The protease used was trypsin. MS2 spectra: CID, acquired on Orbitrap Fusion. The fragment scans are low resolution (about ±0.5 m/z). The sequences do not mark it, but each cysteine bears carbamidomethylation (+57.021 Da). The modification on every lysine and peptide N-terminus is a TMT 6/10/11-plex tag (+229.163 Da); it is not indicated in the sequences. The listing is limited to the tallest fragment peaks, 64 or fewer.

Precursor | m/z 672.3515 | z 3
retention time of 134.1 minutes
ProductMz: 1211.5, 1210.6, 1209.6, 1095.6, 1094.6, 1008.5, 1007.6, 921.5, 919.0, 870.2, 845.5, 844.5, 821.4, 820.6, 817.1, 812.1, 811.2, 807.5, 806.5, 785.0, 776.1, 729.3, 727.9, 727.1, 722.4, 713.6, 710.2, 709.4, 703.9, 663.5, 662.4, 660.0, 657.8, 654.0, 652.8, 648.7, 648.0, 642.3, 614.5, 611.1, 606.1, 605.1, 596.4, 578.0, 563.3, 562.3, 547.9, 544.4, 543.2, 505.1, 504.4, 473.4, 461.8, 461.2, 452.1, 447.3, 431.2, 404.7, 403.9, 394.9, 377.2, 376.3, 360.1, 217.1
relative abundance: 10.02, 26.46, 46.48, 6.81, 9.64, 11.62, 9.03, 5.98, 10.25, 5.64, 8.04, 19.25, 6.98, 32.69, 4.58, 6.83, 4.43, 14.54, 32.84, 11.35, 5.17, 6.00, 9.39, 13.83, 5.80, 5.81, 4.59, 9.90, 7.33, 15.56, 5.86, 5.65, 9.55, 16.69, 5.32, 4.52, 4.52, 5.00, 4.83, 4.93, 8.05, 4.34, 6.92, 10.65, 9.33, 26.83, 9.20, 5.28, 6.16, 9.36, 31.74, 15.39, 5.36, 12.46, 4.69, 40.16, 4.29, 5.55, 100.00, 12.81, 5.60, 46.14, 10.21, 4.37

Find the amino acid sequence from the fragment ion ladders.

The neutral mass calculated from the precursor m/z 672.3515 and charge 3+ is 2014.033 Da.

y series, C-terminal residue first, counted from water plus a proton (19.018):
y1 376.3: +357.3 = K(+229.16)
y2 447.3: +71.0 = A
y3 562.3: +115.0 = D
y4 709.4: +147.1 = F
y5 806.5: +97.1 = P
y6 921.5: +115.0 = D
y7 1008.5: +87.0 = S
MH+ minus the last y ion: 1006.5 = a gap, not read here

b ladder as read from the N-terminus, with a proton (1.007) as the base:
b 614.5: +613.5 = a gap, not read here
b 844.5: +230.0 = possibly D + D, or E + T, or M + V
b 1007.6: +163.1 = Y
b 1094.6: +87.0 = S
b 1209.6: +115.0 = D

Together the steps give <613.5><230.0>YSDPFDAK, with each open stretch written as its mass.

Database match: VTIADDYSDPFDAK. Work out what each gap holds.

- (tmt)-VTIA: calculated 613.400, observed 613.5
- DD: calculated 230.054, observed 230.0
Whole peptide: calculated 2014.030 Da, measured 2014.033.

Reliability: high
Ion assignments:
mz,ion
376.3,y(1)
447.3,y(2)
562.3,y(3)
709.4,y(4)
806.5,y(5)
403.9,y(5)²⁺
921.5,y(6)
461.2,y(6)²⁺
1008.5,y(7)
505.1,y(7)²⁺
614.5,b(4)
844.5,b(6)
1007.6,b(7)
504.4,b(7)²⁺
1094.6,b(8)
547.9,b(8)²⁺
1209.6,b(9)
654.0,b(10)²⁺
785.0,b(12)²⁺
820.6,b(13)²⁺
377.2,y(1)+i
563.3,y(3)+i
710.2,y(4)+i
807.5,y(5)+i
845.5,b(6)+i
1095.6,b(8)+i
1210.6,b(9)+i